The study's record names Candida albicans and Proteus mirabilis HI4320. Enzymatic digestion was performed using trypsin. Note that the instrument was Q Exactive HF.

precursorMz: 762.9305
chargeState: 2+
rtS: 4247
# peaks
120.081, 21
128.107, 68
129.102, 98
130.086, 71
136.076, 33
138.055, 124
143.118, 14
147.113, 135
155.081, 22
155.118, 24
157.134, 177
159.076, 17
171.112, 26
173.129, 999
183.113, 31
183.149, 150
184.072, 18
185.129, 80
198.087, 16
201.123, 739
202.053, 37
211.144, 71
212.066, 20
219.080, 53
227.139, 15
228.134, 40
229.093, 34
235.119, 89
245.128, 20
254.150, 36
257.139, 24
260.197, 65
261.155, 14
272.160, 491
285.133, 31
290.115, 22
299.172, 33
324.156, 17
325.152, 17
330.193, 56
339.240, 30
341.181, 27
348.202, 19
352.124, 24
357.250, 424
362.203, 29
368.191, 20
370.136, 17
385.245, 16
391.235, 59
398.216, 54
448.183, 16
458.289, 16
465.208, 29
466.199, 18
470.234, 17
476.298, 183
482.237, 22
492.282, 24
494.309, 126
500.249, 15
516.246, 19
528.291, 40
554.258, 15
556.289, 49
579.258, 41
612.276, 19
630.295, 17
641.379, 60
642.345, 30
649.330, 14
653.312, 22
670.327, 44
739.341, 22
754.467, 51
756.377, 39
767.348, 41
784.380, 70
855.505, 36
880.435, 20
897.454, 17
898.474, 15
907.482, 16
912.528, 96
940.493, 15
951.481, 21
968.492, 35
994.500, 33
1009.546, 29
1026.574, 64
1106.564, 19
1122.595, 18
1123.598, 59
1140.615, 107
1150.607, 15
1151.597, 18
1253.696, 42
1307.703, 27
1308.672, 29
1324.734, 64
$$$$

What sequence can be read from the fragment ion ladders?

The neutral mass calculated from the precursor m/z 762.9305 and charge 2+ is 1523.846 Da.

y-ion ladder, read starting at the C-terminus, from H2O plus a proton (19.018):
y1 147.113: +128.095 = K
y2 260.197: +113.084 = L/I
y3 357.250: +97.053 = P
y4 494.309: +137.059 = H
y5 641.379: +147.070 = F
y6 754.467: +113.088 = L/I
y7 855.505: +101.038 = T
y8 912.528: +57.023 = G
y9 1026.574: +114.046 = N
y10 1140.615: +114.041 = N
y11 1253.696: +113.081 = L/I
y12 1324.734: +71.038 = A
Last y ion to MH+: 200.12 = a gap that could be L/I + S, or T + V

We read the b series from the N-terminus, starting from a proton (1.007):
b2 201.123: +200.116 = a gap that could be L/I + S, or T + V
b3 272.160: +71.037 = A
b4 385.245: +113.085 = L/I

Reading, N- to C-terminus: [200.116 Da]ALNNGTLFHPLK (unresolved stretches are given as masses). L is written for L/I.

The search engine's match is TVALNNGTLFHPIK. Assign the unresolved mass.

200.116 Da is TV, whose residues add up to 200.116.
Calculated mass 1523.846 Da; observed 1523.846 Da.

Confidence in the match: very strong, 99%
Peak labels: {"immonium F": 120.081, "y1-H2O": 129.102, "y1-NH3": 130.086, "internal VA-CO": 143.118, "y1": 147.113, "internal AL-CO": 157.134, "internal GT": 159.076, "internal VA": 171.112, "a2": 173.129, "b2-H2O": 183.113, "internal PI-CO": 183.149, "internal AL": 185.129, "b2": 201.123, "internal PI": 211.144, "internal LN": 228.134, "internal NN": 229.093, "internal HP": 235.119, "b3-H2O": 254.150, "internal FH-CO": 257.139, "y2": 260.197, "b3": 272.160, "internal FH": 285.133, "internal ALN": 299.172, "y3-H2O": 339.240, "internal HPI": 348.202, "y3": 357.250, "b4": 385.245, "internal LFH": 398.216, "y4-H2O": 476.298, "y4": 494.309, "y5": 641.379, "y6": 754.467, "y7": 855.505, "y8": 912.528, "y9-NH3": 1009.546, "y9": 1026.574, "y10-H2O": 1122.595, "y10-NH3": 1123.598, "y10": 1140.615, "b11-H2O": 1150.607, "y11": 1253.696, "y12-NH3": 1307.703, "y12": 1324.734}
Another precursor seems to contribute: AM(+15.99)ASGVSAC(+57.02)LATPFK/2 at m/z 763.87, with b2 219.080, b3 290.115, y3 391.235, y4 492.282, y9 994.500